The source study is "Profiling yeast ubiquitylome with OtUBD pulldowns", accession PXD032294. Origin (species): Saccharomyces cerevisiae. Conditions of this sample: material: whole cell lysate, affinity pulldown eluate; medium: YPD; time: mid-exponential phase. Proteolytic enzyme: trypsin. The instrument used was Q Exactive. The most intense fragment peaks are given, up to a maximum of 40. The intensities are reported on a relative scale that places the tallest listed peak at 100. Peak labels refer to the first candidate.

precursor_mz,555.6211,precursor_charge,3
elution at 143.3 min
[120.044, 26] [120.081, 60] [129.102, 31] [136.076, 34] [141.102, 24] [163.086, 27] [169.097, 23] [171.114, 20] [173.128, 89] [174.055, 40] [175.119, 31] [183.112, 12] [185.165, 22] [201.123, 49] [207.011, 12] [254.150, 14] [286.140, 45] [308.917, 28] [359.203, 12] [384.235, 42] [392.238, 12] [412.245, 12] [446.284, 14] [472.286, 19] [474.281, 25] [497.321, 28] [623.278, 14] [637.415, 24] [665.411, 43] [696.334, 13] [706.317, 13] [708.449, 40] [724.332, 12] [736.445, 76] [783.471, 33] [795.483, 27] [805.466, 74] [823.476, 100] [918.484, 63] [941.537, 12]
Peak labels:
- y8, 941.537
- b4, 474.281
- b5 +C(+45.99), 623.278
- b6 +T, 724.332
- y1-H2O, 129.102
- b6-H2O, 706.317
- a4, 446.284
- a6, 696.334
- immonium F, 120.081
Best match: RLGFC(+45.99)TPNDIIELK
How sure: 60%